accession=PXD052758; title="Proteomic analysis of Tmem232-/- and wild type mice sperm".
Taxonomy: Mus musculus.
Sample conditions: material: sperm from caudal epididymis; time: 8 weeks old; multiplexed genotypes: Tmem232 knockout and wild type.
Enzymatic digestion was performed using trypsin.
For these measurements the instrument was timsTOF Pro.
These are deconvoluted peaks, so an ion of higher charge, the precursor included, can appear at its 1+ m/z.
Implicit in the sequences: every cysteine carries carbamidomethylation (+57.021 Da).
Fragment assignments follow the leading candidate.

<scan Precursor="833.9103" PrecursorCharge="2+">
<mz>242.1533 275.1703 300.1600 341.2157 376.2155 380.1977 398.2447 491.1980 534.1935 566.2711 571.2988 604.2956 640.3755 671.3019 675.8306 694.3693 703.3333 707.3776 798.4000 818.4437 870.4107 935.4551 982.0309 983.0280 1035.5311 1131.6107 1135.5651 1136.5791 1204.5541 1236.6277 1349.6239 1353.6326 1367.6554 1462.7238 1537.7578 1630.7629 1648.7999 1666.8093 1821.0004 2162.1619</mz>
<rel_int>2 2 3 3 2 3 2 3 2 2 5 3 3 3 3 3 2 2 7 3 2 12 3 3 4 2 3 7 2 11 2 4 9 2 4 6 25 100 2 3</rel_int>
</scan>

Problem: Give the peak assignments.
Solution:
275.1703 y2
300.1600 b3
376.2155 y3
675.8306 y12-NH3++
798.4000 y7
935.4551 y8
1135.5651 y10
1236.6277 y11
1367.6554 y12
1462.7238 y13-H2O
1537.7578 y14
1666.8093 parent

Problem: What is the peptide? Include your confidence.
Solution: EGLMTTVHSYTATQK
P(correct): 0.99

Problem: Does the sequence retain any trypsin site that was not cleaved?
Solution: Missed sites: 0.

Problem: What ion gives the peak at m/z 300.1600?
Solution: At m/z 300.1600: b3, corresponding to the first 3 residues (EGL), charge 1+.